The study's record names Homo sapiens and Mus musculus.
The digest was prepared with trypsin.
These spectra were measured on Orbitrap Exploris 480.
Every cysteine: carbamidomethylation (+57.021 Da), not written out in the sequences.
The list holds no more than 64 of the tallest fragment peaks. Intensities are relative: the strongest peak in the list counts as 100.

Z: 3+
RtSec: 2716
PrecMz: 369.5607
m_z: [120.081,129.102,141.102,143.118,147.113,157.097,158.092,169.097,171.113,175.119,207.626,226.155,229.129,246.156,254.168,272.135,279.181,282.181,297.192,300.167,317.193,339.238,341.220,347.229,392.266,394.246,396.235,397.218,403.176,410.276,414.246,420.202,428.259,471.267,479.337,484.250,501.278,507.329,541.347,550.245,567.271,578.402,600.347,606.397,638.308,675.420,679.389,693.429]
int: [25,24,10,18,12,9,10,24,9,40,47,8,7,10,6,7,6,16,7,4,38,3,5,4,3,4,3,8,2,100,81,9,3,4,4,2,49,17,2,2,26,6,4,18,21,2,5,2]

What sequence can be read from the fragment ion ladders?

The precursor is at m/z 369.5607, its charge is 3+, and its neutral mass is 1105.660 Da.

y series read C-terminus first; origin at water plus a proton (19.018):
y1 175.119: +156.101 = R
y2 246.156: +71.037 = A
y3 317.193: +71.037 = A
y4 414.246: +97.053 = P
y5 501.278: +87.032 = S
y6 600.347: +99.069 = V
From the final y ion to the full peptide (MH+): 506.32 = a gap, left open

b series, N-terminal end first, starting from the mass of a proton (1.007):
b2 226.155: +225.148 = maybe K + P; order not shown
b3 297.192: +71.037 = A
b4 410.276: +113.084 = L/I
b5 507.329: +97.053 = P
b6 606.397: +99.068 = V
b7 693.429: +87.032 = S

These singly charged ions give only part of the sequence: {225.148}ALPVSPAAR. L stands for leucine or isoleucine, which have the same mass.

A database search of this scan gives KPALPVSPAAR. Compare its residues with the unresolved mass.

225.148 = KP (calculated 225.148)
The peptide's calculated mass is 1105.661 Da.

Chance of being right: 99%
Assignments:
b4: 410.276
y4: 414.246
y5: 501.278
y4^2: 207.626
y1: 175.119
y3: 317.193
PA internal: 169.097
b6: 606.397
b5: 507.329
PAL internal: 282.181
y2: 246.156
PA-CO internal: 141.102
y1-NH3: 158.092
y4-NH3: 397.218
b2: 226.155
b3: 297.192
y2-NH3: 229.129
b3-H2O: 279.181
a6: 578.402
b5^2: 254.168
y7-H2O: 679.389
y3-NH3: 300.167
y6: 600.347
a5: 479.337
y4-H2O: 396.235
b4-H2O: 392.266
y5-NH3: 484.250
b7-H2O: 675.420
b7: 693.429